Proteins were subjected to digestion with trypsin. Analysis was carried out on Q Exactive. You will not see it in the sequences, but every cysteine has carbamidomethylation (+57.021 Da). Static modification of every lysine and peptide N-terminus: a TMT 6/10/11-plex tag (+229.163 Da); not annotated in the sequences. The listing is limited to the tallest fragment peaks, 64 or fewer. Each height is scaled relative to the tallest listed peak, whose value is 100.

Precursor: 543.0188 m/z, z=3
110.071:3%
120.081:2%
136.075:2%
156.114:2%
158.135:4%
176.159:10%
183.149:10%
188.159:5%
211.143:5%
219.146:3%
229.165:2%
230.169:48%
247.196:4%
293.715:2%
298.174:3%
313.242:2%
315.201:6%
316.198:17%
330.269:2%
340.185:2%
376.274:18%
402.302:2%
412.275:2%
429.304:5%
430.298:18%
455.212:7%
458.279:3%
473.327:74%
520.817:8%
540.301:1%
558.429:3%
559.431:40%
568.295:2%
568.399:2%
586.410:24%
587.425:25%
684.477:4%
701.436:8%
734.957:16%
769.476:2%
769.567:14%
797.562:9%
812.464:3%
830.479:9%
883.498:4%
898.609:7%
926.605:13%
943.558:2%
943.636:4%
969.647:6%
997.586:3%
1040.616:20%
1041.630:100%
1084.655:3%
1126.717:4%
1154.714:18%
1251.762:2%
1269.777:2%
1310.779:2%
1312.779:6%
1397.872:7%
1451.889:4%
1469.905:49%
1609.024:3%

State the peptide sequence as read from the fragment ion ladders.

In neutral form, the 3+ precursor at m/z 543.0188 has a mass of 1626.035 Da.

y series, reading in from the C-terminus, initial value water plus a proton (19.018):
y1 376.274: +357.256 = K(+229.16)
y2 473.327: +97.053 = P
y3 586.410: +113.083 = L/I
y4 701.436: +115.026 = D
y5 830.479: +129.043 = E
y6 943.558: +113.079 = L/I
y7 1040.616: +97.058 = P
Whole peptide (MH+) minus the last y ion: 586.43 = K(+229.16) with the terminal +229.16

b series, reading in from the N-terminus, initial value a proton (1.007):
b1 587.425: +586.418 = K(+229.16) with the terminal +229.16
b2 684.477: +97.052 = P
b3 797.562: +113.085 = L/I
b4 926.605: +129.043 = E
b5 1041.630: +115.025 = D
b6 1154.714: +113.084 = L/I
b7 1251.762: +97.048 = P
The whole peptide (MH+ - H2O) lies 357.27 above the last b ion, matching K(+229.16)

The peptide that matches is KPIEDLPK, with a calculated mass of 1626.032 Da. The steps do not tell L from I, so the letters chosen there are not shown by the ladders.

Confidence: 0.99
Assigned peaks: int. PI-CO = 183.15, int. PI = 211.14, cleaved tag = 230.17, int. PIE = 340.19, y1 = 376.27, int. PIED = 455.21, y2 = 473.33, a1 = 559.43, int. PIEDL = 568.30, y3-H2O = 568.40, y3 = 586.41, b1 = 587.43, b2 = 684.48, y4 = 701.44, a3 = 769.57, b3 = 797.56, y5-H2O = 812.46, y5 = 830.48, a4 = 898.61, b4 = 926.61, y6 = 943.56, y7 = 1040.62, b5 = 1041.63, a6 = 1126.72, b6 = 1154.71, b7 = 1251.76